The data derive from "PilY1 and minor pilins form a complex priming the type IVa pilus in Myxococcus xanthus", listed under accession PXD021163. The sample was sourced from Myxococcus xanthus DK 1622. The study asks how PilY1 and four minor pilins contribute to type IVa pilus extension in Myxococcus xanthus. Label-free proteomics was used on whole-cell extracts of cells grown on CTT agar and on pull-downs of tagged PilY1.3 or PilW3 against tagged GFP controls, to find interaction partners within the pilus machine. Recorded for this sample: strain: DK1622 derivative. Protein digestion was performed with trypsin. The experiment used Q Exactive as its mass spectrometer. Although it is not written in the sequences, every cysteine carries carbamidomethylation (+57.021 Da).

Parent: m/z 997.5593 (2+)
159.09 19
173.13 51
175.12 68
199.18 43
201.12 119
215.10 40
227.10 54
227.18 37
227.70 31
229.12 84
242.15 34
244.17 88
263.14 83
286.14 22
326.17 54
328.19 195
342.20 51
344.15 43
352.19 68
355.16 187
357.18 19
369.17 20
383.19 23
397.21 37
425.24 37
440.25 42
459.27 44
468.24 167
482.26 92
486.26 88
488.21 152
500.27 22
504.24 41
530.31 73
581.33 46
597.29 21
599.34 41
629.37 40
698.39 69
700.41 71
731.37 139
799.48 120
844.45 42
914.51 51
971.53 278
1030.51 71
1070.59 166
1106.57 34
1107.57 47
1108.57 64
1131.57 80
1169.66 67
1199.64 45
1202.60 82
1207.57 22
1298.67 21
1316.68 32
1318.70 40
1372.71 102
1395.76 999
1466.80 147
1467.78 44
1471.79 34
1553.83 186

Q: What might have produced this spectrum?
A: {"VDLLSAPEVVGDVAVAGGVAR": 0.90}

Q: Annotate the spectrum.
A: 1395.76 y15, 971.53 y11, 328.19 b3, 1553.83 y17, 1070.59 y12, 1466.80 y16, 799.48 y9, 201.12 internal-LS, 482.26 internal-PEVVG, 229.12 internal-DL, 530.31 y6, 700.41 y8, 698.39 y15++, 175.12 y1, 1169.66 y13, 326.17 internal-PEV, 227.10 internal-PE, 342.20 internal-DLL, 173.13 internal-LS-CO, 914.51 y10, 581.33 b6-H2O, 459.27 y5, 199.18 internal-LL-CO, 599.34 b6, 629.37 y7, 215.10 b2, 397.21 internal-APEV, 227.18 internal-LL, 425.24 internal-PEVV, 242.15 internal-AVA, 286.14 internal-DVA, 597.29 internal-PEVVGD

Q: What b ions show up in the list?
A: b2, b3 and b6.

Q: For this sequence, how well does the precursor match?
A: m/z calculated: 997.5495. Resulting error: +9.8 ppm.

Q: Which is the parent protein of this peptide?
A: Uncharacterized protein (MXAN_0816, Q1DE44), residues 65 to 85.